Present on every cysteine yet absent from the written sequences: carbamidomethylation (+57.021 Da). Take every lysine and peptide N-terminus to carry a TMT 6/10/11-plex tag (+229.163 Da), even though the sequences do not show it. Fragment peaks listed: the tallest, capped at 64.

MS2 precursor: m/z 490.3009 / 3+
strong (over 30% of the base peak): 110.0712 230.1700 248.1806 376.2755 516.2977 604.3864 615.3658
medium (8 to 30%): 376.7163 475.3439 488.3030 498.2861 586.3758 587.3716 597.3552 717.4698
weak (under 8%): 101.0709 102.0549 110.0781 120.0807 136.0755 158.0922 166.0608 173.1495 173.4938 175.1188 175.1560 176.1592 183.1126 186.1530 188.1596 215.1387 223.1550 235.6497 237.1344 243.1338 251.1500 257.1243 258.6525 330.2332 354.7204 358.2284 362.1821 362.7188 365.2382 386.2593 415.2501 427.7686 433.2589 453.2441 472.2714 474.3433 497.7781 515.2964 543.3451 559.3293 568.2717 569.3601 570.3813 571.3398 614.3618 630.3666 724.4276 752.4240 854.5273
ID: QGTVHLEVK - confident
Mods: only the fixed ones
Cleavages seen: 8 of 8
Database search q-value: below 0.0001
Organism: Sus scrofa
Fragment matches: [(376.2755, "y1"), (475.3439, "y2"), (604.3864, "y3"), (717.4698, "y4"), (854.5273, "y5"), (427.7686, "y5^2"), (358.2284, "b1"), (415.2501, "b2"), (516.2977, "b3"), (615.3658, "b4"), (752.4240, "b5"), (376.7163, "b5^2"), (433.2589, "b6^2"), (497.7781, "b7^2"), (586.3758, "y3-H2O"), (498.2861, "b3-H2O"), (597.3552, "b4-H2O"), (330.2332, "a1"), (488.3030, "a3"), (587.3716, "a4"), (724.4276, "a5"), (215.1387, "LE-CO internal"), (223.1550, "HL-CO internal"), (237.1344, "VH internal"), (243.1338, "LE internal"), (251.1500, "HL internal"), (101.0709, "imm. Q"), (102.0549, "imm. E"), (110.0712, "imm. H"), (230.1700, "tag ion")]

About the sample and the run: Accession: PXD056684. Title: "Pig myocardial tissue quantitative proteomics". Origin (species): Sus scrofa domesticus. Conditions of this sample: strain: Large White; material: myocardial tissue. Digestion enzyme: trypsin. Which instrument and fragmentation? Orbitrap Fusion and HCD.